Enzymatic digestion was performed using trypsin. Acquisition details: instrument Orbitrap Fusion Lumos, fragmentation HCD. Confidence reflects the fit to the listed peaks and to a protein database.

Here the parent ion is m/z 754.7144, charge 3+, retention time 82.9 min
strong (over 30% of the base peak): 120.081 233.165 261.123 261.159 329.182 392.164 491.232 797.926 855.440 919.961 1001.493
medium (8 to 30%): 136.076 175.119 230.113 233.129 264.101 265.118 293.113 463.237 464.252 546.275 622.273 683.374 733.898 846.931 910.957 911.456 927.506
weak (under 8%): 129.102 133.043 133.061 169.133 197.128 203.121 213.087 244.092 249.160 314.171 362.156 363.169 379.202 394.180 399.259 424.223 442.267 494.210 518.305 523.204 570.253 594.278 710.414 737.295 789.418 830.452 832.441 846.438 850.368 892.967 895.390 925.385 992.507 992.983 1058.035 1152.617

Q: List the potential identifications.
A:
* FLYEDQTGRPQPPSQPVFR (confidence 99%)

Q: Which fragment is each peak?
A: 175.119 [y1]; 518.305 [y4]; 830.452 [y7]; 927.506 [y8]; 464.252 [y8^2]; 1152.617 [y10]; 683.374 [y12^2]; 733.898 [y13^2]; 797.926 [y14^2]; 855.440 [y15^2]; 919.961 [y16^2]; 1001.493 [y17^2]; 1058.035 [y18^2]; 261.159 [b2]; 424.223 [b3]; 789.418 [y14-NH3^2]; 846.438 [y15-H2O^2]; 846.931 [y15-NH3^2]; 910.957 [y16-H2O^2]; 911.456 [y16-NH3^2]; 992.983 [y17-NH3^2]; 233.165 [a2]; 169.133 [internal PV-CO]; 197.128 [internal PV]; 230.113 [internal QT]; 244.092 [internal DQ]; 265.118 [internal YE-CO]; 293.113 [internal YE]; 120.081 [Imm-F]; 136.076 [Imm-Y]

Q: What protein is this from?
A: Collagen alpha-2(XI) chain (COL11A2, P13942), residues 122 to 140.

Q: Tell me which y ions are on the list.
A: y1, y4, y7, y8, y10, y12, y13, y14, y15, y16, y17 and y18.

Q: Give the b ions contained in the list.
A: b2 and b3.